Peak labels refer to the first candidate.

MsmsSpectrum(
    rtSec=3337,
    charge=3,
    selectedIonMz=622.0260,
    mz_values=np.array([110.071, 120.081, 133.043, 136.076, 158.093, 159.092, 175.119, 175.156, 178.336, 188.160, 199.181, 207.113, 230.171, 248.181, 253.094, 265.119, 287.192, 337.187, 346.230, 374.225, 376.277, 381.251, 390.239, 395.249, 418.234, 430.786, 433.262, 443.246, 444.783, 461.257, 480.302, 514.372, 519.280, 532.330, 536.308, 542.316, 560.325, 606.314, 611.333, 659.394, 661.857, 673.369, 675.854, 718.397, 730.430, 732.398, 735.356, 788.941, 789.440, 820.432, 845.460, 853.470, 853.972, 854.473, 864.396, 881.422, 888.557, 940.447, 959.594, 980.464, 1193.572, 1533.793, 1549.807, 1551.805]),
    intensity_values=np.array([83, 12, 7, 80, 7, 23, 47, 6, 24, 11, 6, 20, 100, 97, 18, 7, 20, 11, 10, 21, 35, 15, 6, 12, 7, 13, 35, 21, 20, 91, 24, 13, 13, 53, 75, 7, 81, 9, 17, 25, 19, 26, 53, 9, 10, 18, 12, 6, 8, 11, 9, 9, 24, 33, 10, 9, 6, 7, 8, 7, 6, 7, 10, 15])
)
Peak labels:
175.119: y1 +R
514.372: y4 +ILI
789.440: y11^2
287.192: b1 +(tmt)-G
418.234: b2 +M
519.280: b3 +T
606.314: b4 +S
735.356: b5 +E
864.396: b6 +E
611.333: b7^2 +K(tmt)
675.854: b8^2 +E
732.398: b9^2 +I
788.941: b10^2 +L
158.093: y1-17
390.239: a2
230.171: whole tag
Best hit: (tmt)-GMTSEEK(tmt)EILIR
Assignment confidence: 99%
Calculated mass: 1863.0541 Da
Precursor mass error: +1.1 ppm
Explained intensity: 23%
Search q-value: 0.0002
From protein: Periostin (POSTN, Q15063)
Organism: Homo sapiens
Measured neutral mass: 1863.056 Da
Residues whose order the peaks leave open: none

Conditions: Organism of origin: Homo sapiens. Sample conditions: material: lower extremity artery. Protease used: trypsin. Precursors were fragmented using HCD; instrument: TripleTOF 5600.